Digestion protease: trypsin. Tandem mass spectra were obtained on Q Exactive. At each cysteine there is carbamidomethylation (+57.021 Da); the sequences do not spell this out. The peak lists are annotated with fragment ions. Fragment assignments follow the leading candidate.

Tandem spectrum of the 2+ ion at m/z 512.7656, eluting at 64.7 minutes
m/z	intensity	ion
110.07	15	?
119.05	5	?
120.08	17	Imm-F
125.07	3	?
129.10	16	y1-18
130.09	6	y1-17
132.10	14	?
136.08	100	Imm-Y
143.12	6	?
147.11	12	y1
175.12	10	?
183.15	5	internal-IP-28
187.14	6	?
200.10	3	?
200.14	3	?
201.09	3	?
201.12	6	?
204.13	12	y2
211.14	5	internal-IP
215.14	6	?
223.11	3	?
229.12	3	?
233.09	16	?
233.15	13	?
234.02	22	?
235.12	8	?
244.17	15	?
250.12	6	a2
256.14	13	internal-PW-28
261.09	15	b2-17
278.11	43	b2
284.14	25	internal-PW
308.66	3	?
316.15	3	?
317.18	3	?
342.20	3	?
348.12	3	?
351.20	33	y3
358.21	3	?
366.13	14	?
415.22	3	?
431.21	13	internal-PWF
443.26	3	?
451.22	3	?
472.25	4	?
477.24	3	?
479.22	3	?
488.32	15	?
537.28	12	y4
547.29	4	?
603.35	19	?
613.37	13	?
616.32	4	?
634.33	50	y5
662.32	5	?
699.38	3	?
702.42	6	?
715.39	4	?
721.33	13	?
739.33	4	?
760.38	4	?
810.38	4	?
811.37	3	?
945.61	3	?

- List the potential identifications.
  YNIPWFGK (firm, 99%)

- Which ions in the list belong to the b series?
  b2.

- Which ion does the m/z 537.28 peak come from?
  mz=537.28; ion=y4; description=the last 4 residues (WFGK), charge 1+

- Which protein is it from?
  Nicotinate phosphoribosyltransferase (550885, A0A7M7GAK0), residues 409 to 416 (shared; other genes: 1).

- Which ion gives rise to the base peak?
  The ion observed at m/z 136.08 is Imm-Y. It represents the immonium ion of tyrosine.